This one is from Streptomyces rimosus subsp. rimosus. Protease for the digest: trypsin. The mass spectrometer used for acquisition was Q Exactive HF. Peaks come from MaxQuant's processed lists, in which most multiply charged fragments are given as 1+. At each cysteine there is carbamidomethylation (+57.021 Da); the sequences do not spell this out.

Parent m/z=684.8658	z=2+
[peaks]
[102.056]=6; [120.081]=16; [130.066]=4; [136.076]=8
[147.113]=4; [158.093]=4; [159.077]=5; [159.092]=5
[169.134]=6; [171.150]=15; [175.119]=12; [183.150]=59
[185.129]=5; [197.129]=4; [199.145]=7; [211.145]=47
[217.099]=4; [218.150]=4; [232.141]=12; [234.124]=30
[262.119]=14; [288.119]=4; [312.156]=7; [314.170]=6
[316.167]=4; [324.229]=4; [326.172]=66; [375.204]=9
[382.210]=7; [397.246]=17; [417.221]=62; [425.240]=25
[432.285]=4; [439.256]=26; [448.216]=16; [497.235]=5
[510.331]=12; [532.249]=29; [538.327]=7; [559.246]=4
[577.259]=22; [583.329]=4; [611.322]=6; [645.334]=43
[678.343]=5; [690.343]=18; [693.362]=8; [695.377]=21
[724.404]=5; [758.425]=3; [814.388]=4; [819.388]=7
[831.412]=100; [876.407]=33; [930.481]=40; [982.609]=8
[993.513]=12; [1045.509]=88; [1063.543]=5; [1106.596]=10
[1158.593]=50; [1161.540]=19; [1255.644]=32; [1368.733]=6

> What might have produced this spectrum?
{"LPLDVWLDGQGR": 0.99}

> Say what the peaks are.
158.093 y1-NH3
159.092 imm(W)
175.119 y1
183.150 a2
211.145 b2
232.141 y2
324.229 b3
326.172 int(PLD)
417.221 y4
425.240 int(PLDV)
439.256 b4
510.331 a5
532.249 y5
538.327 b5
611.322 int(PLDVW)
645.334 y6
724.404 b6
814.388 y7-NH3
831.412 y7
930.481 y8
1045.509 y9
1158.593 y10
1255.644 y11
1368.733 parent

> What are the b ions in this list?
b2, b3, b4, b5 and b6.